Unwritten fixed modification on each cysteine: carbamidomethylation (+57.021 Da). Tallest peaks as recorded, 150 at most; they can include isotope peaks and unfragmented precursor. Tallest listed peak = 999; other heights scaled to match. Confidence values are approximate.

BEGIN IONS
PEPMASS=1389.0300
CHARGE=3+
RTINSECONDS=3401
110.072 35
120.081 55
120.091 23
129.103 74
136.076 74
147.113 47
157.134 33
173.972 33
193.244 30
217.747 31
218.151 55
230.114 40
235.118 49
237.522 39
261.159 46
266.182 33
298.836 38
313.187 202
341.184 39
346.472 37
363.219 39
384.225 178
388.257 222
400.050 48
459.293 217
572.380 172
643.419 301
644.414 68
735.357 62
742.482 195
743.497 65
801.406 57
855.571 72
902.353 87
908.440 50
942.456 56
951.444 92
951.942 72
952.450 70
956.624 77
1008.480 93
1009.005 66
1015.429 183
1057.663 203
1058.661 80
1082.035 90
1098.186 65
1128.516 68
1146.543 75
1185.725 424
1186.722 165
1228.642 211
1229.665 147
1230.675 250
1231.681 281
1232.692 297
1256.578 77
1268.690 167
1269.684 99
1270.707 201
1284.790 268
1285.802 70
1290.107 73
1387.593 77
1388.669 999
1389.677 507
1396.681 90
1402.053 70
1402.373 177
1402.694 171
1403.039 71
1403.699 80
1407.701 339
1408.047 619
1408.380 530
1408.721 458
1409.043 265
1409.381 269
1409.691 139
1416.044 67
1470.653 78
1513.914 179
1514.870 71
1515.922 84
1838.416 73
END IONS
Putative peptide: IQAYGMKPHDIFEANDLFENGNM[+15.9949]TQVQTTLVALAGLAK 65%; or IQAYGM[+15.9949]KPHDIFEANDLFENGNMTQVQTTLVALAGLAK 20%
The site of the modification is ambiguous.
Source protein: Calponin-3 (CNN3, Q15417)
Location: 93-130
Identified fragments, taking the likeliest candidate: 147.113 y1 +K | 218.151 y2 +A | 388.257 y4 +GL | 459.293 y5 +A | 572.380 y6 +L | 643.419 y7 +A | 742.482 y8 +V | 855.571 y9 +L | 956.624 y10 +T | 1057.663 y11 +T | 1185.725 y12 +Q | 1284.790 y13 +V | 1513.914 y15 +TQ | 313.187 b3 +IQA | 801.406 b14(2+) | 129.103 y1-18 | 110.072 immonium H | 120.081 immonium F | 136.076 immonium Y | 1058.661 y11 13C | 1186.722 y12 13C | 1285.802 y13 13C

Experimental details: The sample was sourced from Homo sapiens. Precursors were fragmented using HCD.